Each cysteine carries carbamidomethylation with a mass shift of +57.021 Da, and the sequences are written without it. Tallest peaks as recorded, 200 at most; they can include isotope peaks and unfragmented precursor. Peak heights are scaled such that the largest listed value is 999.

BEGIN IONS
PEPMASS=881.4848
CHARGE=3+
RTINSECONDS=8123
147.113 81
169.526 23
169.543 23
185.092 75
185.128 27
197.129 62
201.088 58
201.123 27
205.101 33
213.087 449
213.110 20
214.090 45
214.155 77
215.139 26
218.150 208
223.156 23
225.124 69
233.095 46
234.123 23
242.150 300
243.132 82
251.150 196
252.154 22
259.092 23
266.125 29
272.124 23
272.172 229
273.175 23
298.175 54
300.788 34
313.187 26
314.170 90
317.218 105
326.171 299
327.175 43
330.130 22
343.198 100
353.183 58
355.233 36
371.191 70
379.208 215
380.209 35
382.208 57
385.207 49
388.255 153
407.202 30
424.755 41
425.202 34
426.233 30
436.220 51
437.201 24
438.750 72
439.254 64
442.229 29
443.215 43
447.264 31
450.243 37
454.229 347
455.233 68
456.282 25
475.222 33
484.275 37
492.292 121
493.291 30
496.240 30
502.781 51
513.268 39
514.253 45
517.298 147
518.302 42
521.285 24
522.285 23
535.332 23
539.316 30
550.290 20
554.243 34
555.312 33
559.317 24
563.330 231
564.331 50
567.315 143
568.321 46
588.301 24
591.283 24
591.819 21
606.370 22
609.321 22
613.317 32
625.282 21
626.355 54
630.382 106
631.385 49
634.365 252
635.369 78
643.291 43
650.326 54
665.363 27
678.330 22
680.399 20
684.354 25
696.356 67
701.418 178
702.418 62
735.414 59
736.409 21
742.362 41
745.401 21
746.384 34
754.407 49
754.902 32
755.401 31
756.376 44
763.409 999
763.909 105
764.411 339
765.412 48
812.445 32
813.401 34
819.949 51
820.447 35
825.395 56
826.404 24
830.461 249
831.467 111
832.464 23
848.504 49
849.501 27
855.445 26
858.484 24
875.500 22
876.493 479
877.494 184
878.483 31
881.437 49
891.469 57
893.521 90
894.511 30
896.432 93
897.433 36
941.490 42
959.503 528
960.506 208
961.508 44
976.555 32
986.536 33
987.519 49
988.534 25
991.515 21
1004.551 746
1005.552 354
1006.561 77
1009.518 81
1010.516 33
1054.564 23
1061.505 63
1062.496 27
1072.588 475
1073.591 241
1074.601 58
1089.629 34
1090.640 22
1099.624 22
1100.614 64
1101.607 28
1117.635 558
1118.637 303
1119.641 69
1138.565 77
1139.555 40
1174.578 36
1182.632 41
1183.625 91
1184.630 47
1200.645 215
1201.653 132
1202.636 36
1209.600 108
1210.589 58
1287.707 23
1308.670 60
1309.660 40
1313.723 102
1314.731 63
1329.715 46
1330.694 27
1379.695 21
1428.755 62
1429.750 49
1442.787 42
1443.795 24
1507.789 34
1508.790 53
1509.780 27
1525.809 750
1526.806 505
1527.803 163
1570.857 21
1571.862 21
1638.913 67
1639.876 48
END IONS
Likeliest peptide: LHQLAAELQLPDLQLEEALEAVAK
Estimated probability: 99%
PTMs: none
Elemental formula: C118H196N30O38
Mass error: -0.0 ppm
Share of listed intensity explained: 81%
Bonds covered: 22 of 23
Source protein: Glycerate kinase (Glyctk, Q0VGK3)
Protein positions: 374-397
Precursor neutral mass: 2641.433 Da
Fragment matches: y(1) = 147.113 | y(2) = 218.150 | y(3) = 317.218 | y(4) = 388.255 | y(5) = 517.298 | y(6) = 630.382 | y(7) = 701.418 | y(8) = 830.461 | y(9) = 959.503 | y(10) = 1072.588 | y(11) = 1200.645 | y(12) = 1313.723 | y(13) = 1428.755 | y(14) = 1525.809 | y(15)^2 = 819.949 | b(2) = 251.150 | b(3) = 379.208 | b(4) = 492.292 | b(5) = 563.330 | b(6) = 634.365 | b(7) = 763.409 | b(7)^2 = 382.208 | b(8) = 876.493 | b(8)^2 = 438.750 | b(9) = 1004.551 | b(9)^2 = 502.781 | b(10) = 1117.635 | b(10)^2 = 559.317 | b(12) = 1329.715 | b(12)^2 = 665.363 | b(13) = 1442.787 | b(14) = 1570.857 | y(2)-NH3 = 201.123 | y(8)-H2O = 812.445 | y(9)-H2O = 941.490 | y(11)-H2O = 1182.632 | y(11)-NH3 = 1183.625 | y(11)-H2O^2 = 591.819 | y(14)-H2O = 1507.789 | y(14)-NH3 = 1508.790 | y(14)-H2O^2 = 754.407 | b(7)-H2O = 745.401 | b(7)-NH3 = 746.384 | b(8)-H2O = 858.484 | b(9)-H2O = 986.536 | b(9)-NH3 = 987.519 | b(10)-H2O = 1099.624 | b(10)-NH3 = 1100.614 | a(2) = 223.156 | a(5) = 535.332 | a(6) = 606.370 | a(7) = 735.414 | a(9) = 976.555 | internal PD-CO = 185.092 | internal LA = 185.128 | internal AE = 201.088 | internal PD = 213.087 | internal QL-CO = 214.155 | internal EL-CO = 215.139 | internal EL-H2O = 225.124 | internal QL = 242.150 | internal EL = 243.132 | internal EE = 259.092 | internal HQ = 266.125 | internal AAE = 272.124 | internal QLA = 313.187 | internal AEL = 314.170 | internal LPD = 326.171 | internal EEA = 330.130 | internal ELQ-H2O = 353.183 | internal LQL = 355.233 | internal ELQ = 371.191 | internal LAAE = 385.207 | internal LPDL = 439.254 | internal AELQ = 442.229 | internal LEEA = 443.215 | internal HQLA = 450.243 | internal QLPD = 454.229 | internal ELQL = 484.275 | internal PDLQL = 567.315 | internal PDLQLE = 696.356 | internal PD iso1 = 214.090 | b(2) iso1 = 252.154 | internal LPD iso1 = 327.175 | b(3) iso1 = 380.209 | internal QLPD iso1 = 455.233 | b(4) iso1 = 493.291 | y(5) iso1 = 518.302 | b(5) iso1 = 564.331 | internal PDLQL iso1 = 568.321 | y(6) iso1 = 631.385 | b(6) iso1 = 635.369 | y(7) iso1 = 702.418 | y(14)-H2O^2 iso1 = 754.902 | y(14)-H2O^2 iso2 = 755.401 | b(7) iso1 = 764.411 | b(7) iso2 = 765.412 | y(15)^2 iso1 = 820.447 | y(8) iso1 = 831.467 | y(8) iso2 = 832.464 | b(8) iso1 = 877.494 | y(9) iso1 = 960.506 | y(9) iso2 = 961.508 | b(9) iso1 = 1005.552 | b(9) iso2 = 1006.561 | y(10) iso1 = 1073.591 | y(10) iso2 = 1074.601 | b(10) iso1 = 1118.637 | b(10) iso2 = 1119.641 | y(11)-NH3 iso1 = 1184.630 | y(11) iso1 = 1201.653 | y(12) iso1 = 1314.731 | y(13) iso1 = 1429.750 | b(13) iso1 = 1443.795 | y(14) iso1 = 1526.806 | y(14) iso2 = 1527.803 | b(14) iso1 = 1571.862

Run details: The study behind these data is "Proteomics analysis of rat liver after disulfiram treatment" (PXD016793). organism=Rattus norvegicus. Conditions of this sample: strain: Sprague-Dawley; material: liver; treatment: none (standard diet alone); dose: 0 mg/kg body weight; medium: standard diet; time: 12 weeks. The sample was digested using trypsin. Tandem mass spectra were obtained on Q Exactive by means of HCD fragmentation.